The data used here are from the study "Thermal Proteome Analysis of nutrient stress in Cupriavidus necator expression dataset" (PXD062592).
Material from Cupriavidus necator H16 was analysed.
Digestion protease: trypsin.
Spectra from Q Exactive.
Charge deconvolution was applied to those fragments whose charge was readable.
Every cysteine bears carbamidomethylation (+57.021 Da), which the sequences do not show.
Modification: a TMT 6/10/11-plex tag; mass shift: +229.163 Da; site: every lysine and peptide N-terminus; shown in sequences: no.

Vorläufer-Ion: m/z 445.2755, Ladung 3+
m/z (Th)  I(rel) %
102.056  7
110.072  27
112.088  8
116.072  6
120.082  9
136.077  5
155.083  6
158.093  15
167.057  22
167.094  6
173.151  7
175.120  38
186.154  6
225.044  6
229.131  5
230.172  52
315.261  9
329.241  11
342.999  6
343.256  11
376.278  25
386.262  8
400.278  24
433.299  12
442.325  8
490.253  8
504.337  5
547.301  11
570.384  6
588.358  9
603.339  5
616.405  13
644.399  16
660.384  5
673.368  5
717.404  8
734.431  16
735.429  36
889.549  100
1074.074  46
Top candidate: TLGSLEAGK
Confidence in the match: 90%
Modified residues: only the fixed ones
Elemental formula: C53[13C]8H106N12[15N]2O18
Explained intensity: 18%
Bonds covered: 4 of 8
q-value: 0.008
Order not fixed by the main ion series: T1-S4, L5-E6
Fragment assignments:
376.278: y1 +K
433.299: y2 +G
504.337: y3 +A
588.358: b4
102.056: E immonium
230.172: cleaved tag